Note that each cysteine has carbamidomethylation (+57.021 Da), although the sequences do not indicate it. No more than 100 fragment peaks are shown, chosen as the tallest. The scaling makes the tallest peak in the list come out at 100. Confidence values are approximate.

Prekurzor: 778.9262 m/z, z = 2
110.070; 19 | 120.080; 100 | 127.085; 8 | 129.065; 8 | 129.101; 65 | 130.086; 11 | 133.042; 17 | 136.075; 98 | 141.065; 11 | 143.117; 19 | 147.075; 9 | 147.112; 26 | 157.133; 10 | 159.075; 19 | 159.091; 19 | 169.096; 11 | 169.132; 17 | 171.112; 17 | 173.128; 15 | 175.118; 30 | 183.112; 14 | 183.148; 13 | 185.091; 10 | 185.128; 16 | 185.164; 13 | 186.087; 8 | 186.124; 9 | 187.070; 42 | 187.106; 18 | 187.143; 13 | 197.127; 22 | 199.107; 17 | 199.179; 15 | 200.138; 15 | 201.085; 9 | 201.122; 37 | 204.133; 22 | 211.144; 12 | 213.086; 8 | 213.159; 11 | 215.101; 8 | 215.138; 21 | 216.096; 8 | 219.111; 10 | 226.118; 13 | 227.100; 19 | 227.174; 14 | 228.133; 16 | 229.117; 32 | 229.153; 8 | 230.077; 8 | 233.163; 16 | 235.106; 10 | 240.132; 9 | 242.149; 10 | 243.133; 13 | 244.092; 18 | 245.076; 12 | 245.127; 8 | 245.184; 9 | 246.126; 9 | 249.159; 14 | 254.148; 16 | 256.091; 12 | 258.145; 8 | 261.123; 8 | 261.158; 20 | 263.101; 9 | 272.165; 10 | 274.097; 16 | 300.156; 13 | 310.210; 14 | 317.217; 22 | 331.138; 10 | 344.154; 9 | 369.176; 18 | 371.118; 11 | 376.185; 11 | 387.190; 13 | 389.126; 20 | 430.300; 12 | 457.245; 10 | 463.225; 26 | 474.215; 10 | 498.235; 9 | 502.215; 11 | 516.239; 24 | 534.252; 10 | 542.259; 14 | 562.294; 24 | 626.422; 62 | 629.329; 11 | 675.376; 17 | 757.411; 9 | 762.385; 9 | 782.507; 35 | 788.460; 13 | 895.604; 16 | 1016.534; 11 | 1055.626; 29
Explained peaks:
147.112: y1 +K
204.133: y2 +G
317.217: y3 +L
430.300: y4 +I
626.422: y6 +PV
782.507: y8 +GV
895.604: y9 +I
1055.626: y10 +C
187.070: b2 +GE
389.126: b4 +SD
502.215: b5 +L
129.101: y1-H2O
130.086: y1-NH3
186.124: y2-H2O
187.106: y2-NH3
256.091: b3-H2O
371.118: b4-H2O
159.075: a2
474.215: a5
254.148: internal-GVP
310.210: internal-PVI
133.042: immonium C(cam)
Assignment: GESDLCIGVPVILGK
Posterior probability: 50%
Next best: GESDICIGVPVILGK, 50%

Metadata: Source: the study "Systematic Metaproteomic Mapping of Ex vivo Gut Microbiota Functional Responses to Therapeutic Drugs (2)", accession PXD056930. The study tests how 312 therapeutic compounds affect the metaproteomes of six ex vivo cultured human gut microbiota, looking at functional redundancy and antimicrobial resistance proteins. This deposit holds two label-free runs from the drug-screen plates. Recorded for this sample: organism: human gut metagenome; material: feces (ex vivo cultured gut microbiota). Protease used: trypsin. Tandem mass spectra were obtained on Orbitrap Exploris 480 by means of HCD fragmentation.